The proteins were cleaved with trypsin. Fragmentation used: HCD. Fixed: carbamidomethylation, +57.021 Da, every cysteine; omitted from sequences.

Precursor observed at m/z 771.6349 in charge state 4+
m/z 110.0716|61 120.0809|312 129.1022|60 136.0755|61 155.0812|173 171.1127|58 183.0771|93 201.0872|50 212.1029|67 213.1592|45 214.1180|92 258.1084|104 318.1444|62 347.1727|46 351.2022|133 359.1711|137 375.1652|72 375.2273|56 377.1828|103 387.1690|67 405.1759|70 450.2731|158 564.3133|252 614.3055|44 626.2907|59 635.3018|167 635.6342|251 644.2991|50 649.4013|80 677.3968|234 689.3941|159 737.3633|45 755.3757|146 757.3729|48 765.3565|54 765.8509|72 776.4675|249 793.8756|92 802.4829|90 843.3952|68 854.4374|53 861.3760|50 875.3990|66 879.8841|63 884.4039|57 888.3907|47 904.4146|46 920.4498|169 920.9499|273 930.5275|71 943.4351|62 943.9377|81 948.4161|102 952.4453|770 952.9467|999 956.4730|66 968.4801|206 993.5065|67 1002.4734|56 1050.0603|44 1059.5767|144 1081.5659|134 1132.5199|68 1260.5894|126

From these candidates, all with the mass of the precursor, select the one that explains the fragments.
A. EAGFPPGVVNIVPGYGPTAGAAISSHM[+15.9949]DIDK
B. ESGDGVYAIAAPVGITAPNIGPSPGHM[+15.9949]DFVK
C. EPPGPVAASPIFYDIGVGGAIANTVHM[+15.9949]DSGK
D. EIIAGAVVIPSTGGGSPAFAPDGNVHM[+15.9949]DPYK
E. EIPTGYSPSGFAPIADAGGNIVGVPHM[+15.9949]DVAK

Best fit: A

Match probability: 0.99
Identified fragments: imm(H) (110.0716) | imm(F) (120.0809) | y1-H2O (129.1022) | imm(Y) (136.0755) | b2-H2O (183.0771) | b2 (201.0872) | b3 (258.1084) | int PGY (318.1444) | int PPGV (351.2022) | int PGYG (375.1652) | y3 (375.2273) | a4 (377.1828) | b4-H2O (387.1690) | b4 (405.1759) | int PPGVV (450.2731) | int PPGVVN (564.3133) | y19+++ (635.3018) | y19+++ isotope (635.6342) | b8-H2O (737.3633) | b8 (755.3757) | y15++ (765.3565) | y16++ (793.8756) | b9 (854.4374) | y7 (861.3760) | y17++ (875.3990) | y8-CH4SO (884.4039) | y19-CH4SO++ (920.4498) | y19-CH4SO++ isotope (920.9499) | y19-H2O++ (943.4351) | y19-NH3++ (943.9377) | y8 (948.4161) | y19++ (952.4453) | y19++ isotope (952.9467) | b10 (968.4801) | b11 (1081.5659) | y10 (1132.5199) | y12 (1260.5894)